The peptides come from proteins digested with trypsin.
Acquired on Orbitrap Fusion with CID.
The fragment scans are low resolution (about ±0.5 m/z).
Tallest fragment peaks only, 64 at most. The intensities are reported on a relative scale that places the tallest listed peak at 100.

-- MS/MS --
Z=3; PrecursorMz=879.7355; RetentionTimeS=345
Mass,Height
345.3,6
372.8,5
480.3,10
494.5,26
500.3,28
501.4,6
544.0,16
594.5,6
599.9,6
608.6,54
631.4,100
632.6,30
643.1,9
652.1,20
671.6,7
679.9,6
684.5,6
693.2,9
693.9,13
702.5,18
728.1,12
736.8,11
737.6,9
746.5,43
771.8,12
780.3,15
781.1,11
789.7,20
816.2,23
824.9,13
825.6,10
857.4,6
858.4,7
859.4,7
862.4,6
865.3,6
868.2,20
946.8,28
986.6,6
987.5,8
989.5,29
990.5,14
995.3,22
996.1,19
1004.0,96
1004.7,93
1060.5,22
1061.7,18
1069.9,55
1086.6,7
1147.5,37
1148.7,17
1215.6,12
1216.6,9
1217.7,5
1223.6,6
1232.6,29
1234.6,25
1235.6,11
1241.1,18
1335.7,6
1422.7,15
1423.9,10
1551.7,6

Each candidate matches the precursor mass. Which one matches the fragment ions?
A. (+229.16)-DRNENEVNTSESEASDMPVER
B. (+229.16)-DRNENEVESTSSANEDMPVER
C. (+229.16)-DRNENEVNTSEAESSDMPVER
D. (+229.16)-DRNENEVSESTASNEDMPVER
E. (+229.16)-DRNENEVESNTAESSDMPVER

B: (+229.16)-DRNENEVESTSSANEDMPVER. Matched ions (b and y): 16 for A, 27 for B, 17 for C, 22 for D and 22 for E.

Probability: 99%
Annotation: 345.3 is b1; 372.8 is b4(2+); 494.5 is b6(2+); 500.3 is y4; 501.4 is b2; 544.0 is b7(2+); 608.6 is b8(2+); 631.4 is y5; 632.6 is y5 M+1; 652.1 is b9(2+); 702.5 is b10(2+); 736.8 is b11-18(2+); 746.5 is y6; 780.3 is b12-18(2+); 789.7 is b12(2+); 824.9 is b13(2+); 857.4 is y7-18; 946.8 is b15(2+); 987.5 is b6; 989.5 is y8; 990.5 is y8 M+1; 1004.0 is b16(2+); 1060.5 is y9; 1061.7 is y9 M+1; 1069.9 is b17(2+); 1086.6 is b7; 1147.5 is y10; 1215.6 is b8; 1216.6 is b8 M+1; 1234.6 is y11; 1235.6 is y11 M+1; 1335.7 is y12; 1422.7 is y13; 1551.7 is y14